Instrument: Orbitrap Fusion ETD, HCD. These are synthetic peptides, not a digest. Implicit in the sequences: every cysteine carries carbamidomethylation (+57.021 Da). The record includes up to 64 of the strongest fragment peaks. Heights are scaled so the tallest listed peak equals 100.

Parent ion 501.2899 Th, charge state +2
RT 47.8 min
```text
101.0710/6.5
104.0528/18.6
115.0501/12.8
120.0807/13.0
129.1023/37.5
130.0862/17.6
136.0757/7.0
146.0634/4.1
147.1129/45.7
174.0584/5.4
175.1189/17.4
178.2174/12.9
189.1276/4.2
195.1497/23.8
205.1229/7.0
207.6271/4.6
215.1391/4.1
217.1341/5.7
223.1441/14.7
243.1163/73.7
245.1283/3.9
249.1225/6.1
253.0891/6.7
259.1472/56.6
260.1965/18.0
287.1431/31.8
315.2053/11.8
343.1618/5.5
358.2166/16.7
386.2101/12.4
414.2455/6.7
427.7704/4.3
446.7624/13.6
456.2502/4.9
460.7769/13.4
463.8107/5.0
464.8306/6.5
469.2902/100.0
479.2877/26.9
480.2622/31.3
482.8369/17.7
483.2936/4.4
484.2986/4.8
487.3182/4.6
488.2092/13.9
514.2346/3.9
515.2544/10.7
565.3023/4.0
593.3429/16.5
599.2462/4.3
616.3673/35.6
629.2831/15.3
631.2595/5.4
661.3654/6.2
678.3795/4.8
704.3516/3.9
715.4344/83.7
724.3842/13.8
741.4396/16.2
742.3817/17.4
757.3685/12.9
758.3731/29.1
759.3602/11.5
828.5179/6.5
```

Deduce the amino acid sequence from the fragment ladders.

The neutral mass of the precursor (m/z 501.2899, 2+) is 1000.565 Da.

Series: y; read from: C-terminus; start: water plus a proton (19.018):
y1 147.1129: +128.0951 = K
y2 260.1965: +113.0836 = L/I
y4 487.3182: +227.1217 = tentatively A + R, or L/I + N, or Q + V, order unknown
y5 616.3673: +129.0491 = E
y6 715.4344: +99.0671 = V
y7 828.5179: +113.0835 = L/I
Delta mass, final y ion to intact peptide (MH+): 173.05 = M(+15.99) with the terminal +26.02

b series, read from the N-terminus, beginning at a proton (1.007):
b1 174.0584: +173.0511 = M(+15.99) with the terminal +26.02
b2 287.1431: +113.0847 = L/I
b3 386.2101: +99.0670 = V
b4 515.2544: +129.0443 = E
b6 742.3817: +227.1273 = tentatively A + R, or L/I + N, or Q + V, order unknown
(MH+ - H2O) less the final b ion: 241.18 = tentatively K + L/I, order unknown

Reading, N- to C-terminus: (+26)-M(ox)LVE{227.1273}LK (unresolved stretches are given as masses). L stands for leucine or isoleucine, which have the same mass.

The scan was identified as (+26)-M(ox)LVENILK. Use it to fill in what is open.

The gap of 227.1273 is NI, calculated 227.127.
Peptide mass: 1000.563 Da (calculated).

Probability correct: 90%
Ions assigned: y1 at 147.1129; y2 at 260.1965; y4 at 487.3182; y5 at 616.3673; y6 at 715.4344; y6(2+) at 358.2166; y7 at 828.5179; b1 at 174.0584; b2 at 287.1431; b3 at 386.2101; b4 at 515.2544; b6 at 742.3817; y1-H2O at 129.1023; y1-NH3 at 130.0862; b2-CH4SO at 223.1441; b5-CH4SO at 565.3023; b6-CH4SO at 678.3795; a1 at 146.0634; a2 at 259.1472; precursor-CH4SO(2+) at 469.2902; internal VEN at 343.1618; M immonium at 104.0528